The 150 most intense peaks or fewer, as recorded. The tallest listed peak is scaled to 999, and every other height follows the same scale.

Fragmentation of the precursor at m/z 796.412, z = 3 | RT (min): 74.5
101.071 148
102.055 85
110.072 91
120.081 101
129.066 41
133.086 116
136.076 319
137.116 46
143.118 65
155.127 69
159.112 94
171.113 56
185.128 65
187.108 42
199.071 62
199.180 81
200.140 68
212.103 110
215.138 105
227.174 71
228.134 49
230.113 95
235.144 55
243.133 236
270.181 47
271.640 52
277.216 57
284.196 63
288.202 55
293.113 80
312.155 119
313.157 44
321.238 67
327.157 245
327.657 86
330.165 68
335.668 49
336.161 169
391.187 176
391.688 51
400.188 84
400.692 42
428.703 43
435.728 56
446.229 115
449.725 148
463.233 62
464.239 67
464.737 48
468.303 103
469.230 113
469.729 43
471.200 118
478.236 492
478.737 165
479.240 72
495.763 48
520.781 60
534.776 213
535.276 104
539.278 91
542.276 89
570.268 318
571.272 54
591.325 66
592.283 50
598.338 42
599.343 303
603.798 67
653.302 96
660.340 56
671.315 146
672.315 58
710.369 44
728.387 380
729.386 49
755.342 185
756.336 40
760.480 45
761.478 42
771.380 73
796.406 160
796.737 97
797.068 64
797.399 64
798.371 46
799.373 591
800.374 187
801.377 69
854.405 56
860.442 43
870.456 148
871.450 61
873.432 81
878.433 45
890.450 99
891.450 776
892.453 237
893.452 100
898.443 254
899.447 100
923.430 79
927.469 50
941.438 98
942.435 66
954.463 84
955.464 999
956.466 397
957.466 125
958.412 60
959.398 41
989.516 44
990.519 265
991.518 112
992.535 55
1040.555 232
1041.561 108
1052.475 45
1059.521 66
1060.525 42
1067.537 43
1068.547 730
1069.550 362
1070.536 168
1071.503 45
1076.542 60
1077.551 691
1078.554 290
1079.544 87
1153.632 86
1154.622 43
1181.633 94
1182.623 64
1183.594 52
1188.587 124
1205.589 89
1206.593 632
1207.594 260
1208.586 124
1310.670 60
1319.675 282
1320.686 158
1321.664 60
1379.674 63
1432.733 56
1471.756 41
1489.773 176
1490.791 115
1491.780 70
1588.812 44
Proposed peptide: R[Label:13C(6)15N(4)]GSC[Carbamidomethyl]VTQVGLLESVYEMFR[Label:13C(6)15N(4)]K[Label:13C(6)15N(2)] [almost certain, 99%]
Mods: a heavy SILAC label on R1, carbamidomethylation on C4, a heavy SILAC label on R19 and a heavy SILAC label on K20
Monoisotopic mass: 2386.2132 Da
Organism: Homo sapiens
Fragment annotation: 955.464 b9, 891.450 y6, 1068.547 b10, 1077.551 y8, 1206.593 y9, 799.373 b7, 478.236 b9²⁺, 956.466 b9+i, 728.387 y5, 1069.550 b10+i, 136.076 immonium Y, 570.268 b5, 599.343 y4, 1078.554 y8+i, 1319.675 y10, 990.519 y7, 1207.594 y9+i, 898.443 b8, 327.157 b6-H2O²⁺, 892.453 y6+i, 243.133 internal LE, 1040.555 a10, 534.776 b10²⁺, 800.374 b7+i, 1489.773 y12, 391.187 b7-H2O²⁺, 336.161 b6²⁺, 478.737 b9²⁺+i, 796.406 precursor³⁺, 1320.686 y10+i, 449.725 b8²⁺, 101.071 immonium Q, 671.315 b6, 957.466 b9+2i, 1188.587 y9-H2O, 312.155 internal LES-H2O, 471.200 b4, 446.229 y6²⁺, 469.230 b9-H2O²⁺, 991.518 y7+i, 212.103 internal TQ-H2O, 1041.561 a10+i, 215.138 internal LE-CO, 535.276 b10²⁺+i, 468.303 y3, 120.081 immonium F, 899.447 b8+i, 893.452 y6+2i, 796.737 precursor³⁺+i, 653.302 b6-H2O, 230.113 internal TQ, 1181.633 b11, 159.112 internal SV-CO, 539.278 y8²⁺, 542.276 a5, 1153.632 a11, 327.657 b6-H2O²⁺+i, 102.055 immonium E, 400.188 b7²⁺, 199.180 internal LL-CO, 873.432 y6-H2O, 293.113 internal YE, 771.380 a7, 479.240 b9²⁺+2i, 227.174 internal LL, 801.377 b7+2i, 155.127 y1, 330.165 internal LES, 200.140 internal QV-CO, 321.238 y2, 603.798 y9²⁺, 591.325 b11²⁺, 143.118 internal GL-CO, 797.399 precursor³⁺+3i, 797.068 precursor³⁺+2i, 284.196 internal GLL, 1310.670 b12, 672.315 b6+i, 171.113 internal GL, 660.340 y10²⁺, 571.272 b5+i, 391.688 b7-H2O²⁺+i, 927.469 a9, 228.134 internal QV, 729.386 y5+i, 495.763 y7²⁺, 270.181 internal VGL, 137.116 y1-H2O, 313.157 internal LES-H2O+i, 710.369 y5-H2O, 469.729 b9-H2O²⁺+i, 400.692 b7²⁺+i, 187.108 internal SV

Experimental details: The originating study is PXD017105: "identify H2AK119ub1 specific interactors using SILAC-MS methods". The sample material stems from Homo sapiens. Sample conditions: strain: HEK293T; material: nuclear extract pull-down; extract: mononucleosome pull-down, in-gel digest; bait: H2AK119ub1 mononucleosome and unmodified H2A mononucleosome mixed. Enzyme used for proteolysis: trypsin. Run on Q Exactive, fragmented with HCD.